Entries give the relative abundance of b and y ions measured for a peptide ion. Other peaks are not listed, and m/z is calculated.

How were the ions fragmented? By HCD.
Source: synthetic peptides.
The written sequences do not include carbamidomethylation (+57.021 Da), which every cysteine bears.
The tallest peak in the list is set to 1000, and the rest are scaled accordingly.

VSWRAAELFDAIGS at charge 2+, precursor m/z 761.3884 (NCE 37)
(106.05,41) y1
(163.07,70) y2
(187.11,77) b2
(276.16,38) y3
(400.71,74) b7 2+
(457.25,57) b8 2+
(529.29,83) b4
(530.78,12) b9 2+
(588.30,49) b10 2+
(600.33,34) b5
(671.36,125) b6
(800.40,602) b7
(913.49,450) b8
(1060.56,94) b9
(1175.58,1000) b10
(1246.62,381) b11
(1359.71,8) b12

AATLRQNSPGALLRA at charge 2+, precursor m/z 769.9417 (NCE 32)
(143.08,23) b2
(244.13,85) b3
(246.16,33) y2
(357.21,11) b4
(359.24,28) y3
(421.73,7) b8 2+
(472.32,23) y4
(498.76,36) b10 2+
(513.31,70) b5
(534.28,51) b11 2+
(543.36,8) y5
(590.83,33) b12 2+
(591.84,23) y11 2+
(600.38,13) y6
(641.37,15) b6
(647.37,6) b13 2+
(648.38,21) y12 2+
(697.44,122) y7
(698.90,11) y13 2+
(725.42,165) b14 2+
(734.42,1000) y14 2+
(755.42,68) b7
(784.47,76) y8
(842.45,77) b8
(898.51,70) y9
(996.52,20) b10
(1026.57,111) y10
(1067.56,72) b11
(1180.64,49) b12
(1293.73,25) b13

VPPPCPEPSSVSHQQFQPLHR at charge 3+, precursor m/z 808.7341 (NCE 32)
(175.12,483) y1
(197.13,758) b2
(294.18,161) b3
(312.18,96) y2
(522.31,544) y4
(527.28,126) y8 2+
(551.26,111) b5
(595.81,198) y9 2+
(639.33,165) y10 2+
(650.37,113) y5
(797.44,304) y6
(824.42,255) y14 2+
(925.50,372) y7
(937.47,520) y16 2+
(1053.56,243) y8
(1066.01,323) y18 2+
(1114.54,1000) y19 2+
(1277.65,162) y10

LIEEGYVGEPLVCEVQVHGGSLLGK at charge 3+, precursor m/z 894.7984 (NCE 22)
(147.11,7) y1
(204.13,23) y2
(227.18,289) b2
(317.22,12) y3
(356.22,146) b3
(384.72,7) y8 2+
(430.30,4) y4
(434.26,6) y9 2+
(485.26,120) b4
(498.29,6) y10 2+
(542.28,72) b5
(547.82,9) y11 2+
(574.36,6) y6
(612.34,10) y12 2+
(631.38,32) y7
(692.36,62) y13 2+
(705.35,184) b6
(741.89,23) y14 2+
(768.44,41) y8
(798.43,6) y15 2+
(804.41,226) b7
(846.96,482) y16 2+
(861.44,42) b8
(867.50,15) y9
(911.48,102) y17 2+
(939.99,1000) y18 2+
(989.52,451) y19 2+
(995.56,17) y10
(1071.06,143) y20 2+
(1094.63,6) y11
(1099.57,277) y21 2+
(1164.09,151) y22 2+
(1200.61,7) b11
(1223.67,6) y12
(1228.61,225) y23 2+
(1299.68,8) b12
(1383.70,21) y13
(1692.91,8) y16

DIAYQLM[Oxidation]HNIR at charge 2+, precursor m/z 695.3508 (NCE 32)
(175.12,170) y1
(229.12,1000) b2
(288.20,93) y2
(300.16,800) b3
(343.67,10) y5 2+
(400.22,32) y6 2+
(402.25,206) y3
(463.22,97) b4
(464.25,74) y7 2+
(539.30,386) y4
(545.78,293) y8 2+
(581.30,350) y9 2+
(591.28,52) b5
(637.84,47) y10 2+
(686.34,295) y5
(704.36,38) b6
(799.42,391) y6
(851.40,10) b7
(927.48,345) y7
(988.46,11) b8
(1090.55,184) y8
(1102.50,18) b9
(1161.58,148) y9
(1215.58,12) b10

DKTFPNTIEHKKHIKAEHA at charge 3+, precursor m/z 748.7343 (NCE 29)
(227.11,164) y2
(244.13,285) b2
(345.18,206) b3
(356.16,30) y3
(403.22,25) y7 2+
(427.19,52) y4
(492.25,149) b4
(531.31,23) y9 2+
(555.29,90) y5
(599.84,49) y10 2+
(656.34,46) b11 2+
(668.37,45) y6
(720.39,39) b12 2+
(720.91,65) y12 2+
(805.43,109) y7
(828.45,53) y14 2+
(876.98,1000) y15 2+
(933.53,78) y8
(950.51,360) y16 2+
(1001.04,485) y17 2+

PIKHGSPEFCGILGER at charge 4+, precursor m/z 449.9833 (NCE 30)
(175.12,188) y1
(181.10,24) y3 2+
(211.14,70) b2
(237.64,82) y4 2+
(294.18,32) y5 2+
(304.16,31) y2
(361.18,550) y3
(423.73,211) b8 2+
(474.27,1000) y4
(497.26,146) b9 2+
(577.28,72) b10 2+
(587.35,71) y5
(605.79,206) b11 2+
(620.35,64) b6
(644.37,126) y6
(662.33,27) b12 2+
(846.45,26) b8

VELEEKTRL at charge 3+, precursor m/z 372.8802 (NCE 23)
(132.10,9) y1
(229.12,95) b2
(259.18,7) y4 2+
(288.20,11) y2
(323.70,49) y5 2+
(342.20,11) b3
(388.22,94) y6 2+
(389.25,64) y3
(444.76,678) y7 2+
(471.24,5) b4
(509.28,1000) y8 2+
(517.35,55) y4
(646.39,110) y5
(775.43,87) y6

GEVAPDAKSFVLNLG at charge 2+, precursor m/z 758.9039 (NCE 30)
(187.07,410) b2
(189.12,166) y2
(286.14,1000) b3
(303.17,73) y3
(357.18,285) b4
(416.25,29) y4
(501.75,18) b10 2+
(551.28,21) b11 2+
(580.82,46) y11 2+
(607.82,40) b12 2+
(640.29,21) b7
(721.39,26) b14 2+
(768.39,21) b8
(855.42,21) b9
(877.51,20) y8
(948.55,41) y9
(1002.49,65) b10
(1101.56,170) b11
(1160.63,287) y11
(1214.64,108) b12
(1231.67,59) y12
(1328.68,88) b13

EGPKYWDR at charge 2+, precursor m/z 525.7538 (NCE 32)
(175.12,615) y1
(187.07,27) b2
(284.12,6) b3
(290.15,127) y2
(384.20,73) y5 2+
(412.22,13) b4
(432.72,439) y6 2+
(461.23,606) y7 2+
(476.23,573) y3
(575.28,33) b5
(639.29,1000) y4
(761.36,15) b6
(767.38,219) y5
(864.44,73) y6
(876.39,60) b7
(921.46,27) y7

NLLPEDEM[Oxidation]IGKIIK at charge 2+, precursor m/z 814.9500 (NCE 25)
(147.11,34) y1
(228.13,440) b2
(260.20,40) y2
(341.22,502) b3
(373.28,24) y3
(501.38,7) y4
(558.40,26) y5
(644.84,832) y11 2+
(671.48,17) y6
(682.34,11) b6
(685.36,10) b12 2+
(701.39,348) y12 2+
(741.90,12) b13 2+
(757.93,21) y13 2+
(818.52,13) y7
(947.56,38) y8
(1062.59,25) y9
(1071.50,8) b9
(1128.52,6) b10
(1191.63,19) y10
(1256.62,12) b11
(1288.68,1000) y11
(1369.70,21) b12
(1401.77,48) y12
(1482.79,19) b13

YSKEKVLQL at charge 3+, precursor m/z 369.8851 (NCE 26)
(132.10,1000) y1
(251.10,259) b2
(260.16,37) y2
(318.67,21) b5 2+
(368.21,201) b6 2+
(379.20,43) b3
(424.75,550) b7 2+
(472.79,41) y8 2+
(488.78,195) b8 2+
(508.24,156) b4
(636.34,110) b5
(735.40,204) b6

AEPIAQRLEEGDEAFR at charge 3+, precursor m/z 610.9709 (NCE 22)
(175.12,5) y1
(201.09,207) b2
(298.14,9) b3
(411.22,15) b4
(482.26,5) b5
(504.78,16) b9 2+
(522.27,17) y4
(610.32,234) b6
(611.30,706) y10 2+
(655.32,6) b12 2+
(675.33,54) y11 2+
(694.32,18) y6
(710.84,204) y12 2+
(767.39,80) y13 2+
(815.91,1000) y14 2+
(823.36,21) y7
(880.43,19) y15 2+

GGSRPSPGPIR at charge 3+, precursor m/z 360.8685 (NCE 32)
(115.05,29) b2
(175.12,1000) y1
(193.13,43) y3 2+
(228.12,14) b5 2+
(270.17,26) y5 2+
(288.20,41) y2
(320.16,18) b7 2+
(358.18,70) b4
(385.26,137) y3
(442.28,230) y4
(483.78,74) y9 2+
(512.29,26) y10 2+
(539.33,101) y5
(542.27,100) b6
(696.34,21) b8
(723.41,23) y7